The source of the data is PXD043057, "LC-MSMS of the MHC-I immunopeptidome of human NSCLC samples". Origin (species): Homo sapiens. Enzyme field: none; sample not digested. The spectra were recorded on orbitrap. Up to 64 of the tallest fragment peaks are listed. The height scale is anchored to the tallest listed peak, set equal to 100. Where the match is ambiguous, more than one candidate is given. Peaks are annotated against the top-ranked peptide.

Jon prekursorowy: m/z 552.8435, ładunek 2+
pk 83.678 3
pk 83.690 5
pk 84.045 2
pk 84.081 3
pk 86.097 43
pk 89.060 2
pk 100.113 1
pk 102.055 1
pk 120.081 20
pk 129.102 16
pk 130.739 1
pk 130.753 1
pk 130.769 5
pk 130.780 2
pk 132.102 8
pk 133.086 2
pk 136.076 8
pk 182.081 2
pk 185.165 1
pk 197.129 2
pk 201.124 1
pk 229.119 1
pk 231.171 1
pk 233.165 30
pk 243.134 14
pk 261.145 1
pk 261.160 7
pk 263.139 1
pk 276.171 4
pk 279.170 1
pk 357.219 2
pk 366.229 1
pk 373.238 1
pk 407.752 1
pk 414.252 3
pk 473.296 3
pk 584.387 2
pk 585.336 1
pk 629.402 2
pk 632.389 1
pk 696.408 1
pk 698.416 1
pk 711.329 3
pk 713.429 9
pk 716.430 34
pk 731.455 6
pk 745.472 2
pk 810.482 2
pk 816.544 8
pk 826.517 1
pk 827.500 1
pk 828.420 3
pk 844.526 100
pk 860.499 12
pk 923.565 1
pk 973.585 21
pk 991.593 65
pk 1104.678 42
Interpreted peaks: 132.102 (y1), 261.145 (y2), 473.296 (y4), 629.402 (y5), 716.430 (y6), 991.593 (y8), 261.160 (b2), 632.389 (b5), 745.472 (b6), 373.238 (b6^2), 973.585 (b8), 243.134 (y2-H2O), 698.416 (y6-H2O), 233.165 (a2), 1104.678 (p), 201.124 (internal VE-CO), 229.119 (internal VE), 276.171 (internal FK), 84.045 (imm. E-H2O), 84.081 (imm. K-NH3), 86.097 (imm. L/I), 102.055 (imm. E), 120.081 (imm. F)
Putative peptide: IFKSRLVEL
Conf.: firm
Alternative assignments: n/a
PTMs: none | Chemical formula: C52H89N13O13 | Theoretical neutral mass: 1103.6703 Da | Bond coverage: 8 of 8 | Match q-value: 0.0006 | Organism: Homo sapiens | Precursor neutral mass: 1103.672 Da